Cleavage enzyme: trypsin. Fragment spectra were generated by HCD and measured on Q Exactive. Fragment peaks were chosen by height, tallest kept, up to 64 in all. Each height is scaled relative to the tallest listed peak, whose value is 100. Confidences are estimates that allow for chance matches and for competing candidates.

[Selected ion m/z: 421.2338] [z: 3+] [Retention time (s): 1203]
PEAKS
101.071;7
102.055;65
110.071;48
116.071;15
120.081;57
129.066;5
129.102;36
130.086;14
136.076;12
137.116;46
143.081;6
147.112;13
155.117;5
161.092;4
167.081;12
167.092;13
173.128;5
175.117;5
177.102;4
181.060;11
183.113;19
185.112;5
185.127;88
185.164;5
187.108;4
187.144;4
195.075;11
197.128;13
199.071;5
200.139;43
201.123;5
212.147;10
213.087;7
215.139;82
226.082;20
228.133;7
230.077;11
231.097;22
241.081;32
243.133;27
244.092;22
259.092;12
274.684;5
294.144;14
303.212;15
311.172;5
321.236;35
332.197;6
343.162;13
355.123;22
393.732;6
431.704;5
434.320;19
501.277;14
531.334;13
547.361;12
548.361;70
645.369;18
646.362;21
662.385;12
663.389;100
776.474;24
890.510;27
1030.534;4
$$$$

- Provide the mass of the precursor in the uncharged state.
  1260.680 Da, where the mass equals 3 times (m/z − 1.00728).

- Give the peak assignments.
  185.127 is y_1; 321.236 is y_2; 434.320 is y_3; 548.361 is y_4; 274.684 is y_4++; 663.389 is y_5; 332.197 is y_5++; 776.474 is y_6; 890.510 is y_7; 243.133 is b_2; 531.334 is y_4-NH3; 646.362 is y_5-NH3; 501.277 is y_8-H2O++; 215.139 is a_2; 200.139 is internal NI-CO; 226.082 is internal EN-H2O; 228.133 is internal NI; 230.077 is internal DN; 231.097 is internal EE-CO; 241.081 is internal EE-H2O; 244.092 is internal EN; 259.092 is internal EE; 343.162 is internal NID; 102.055 is imm E

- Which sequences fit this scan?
  * LEENIDNIK(+8)R(+10) [confident, 99%]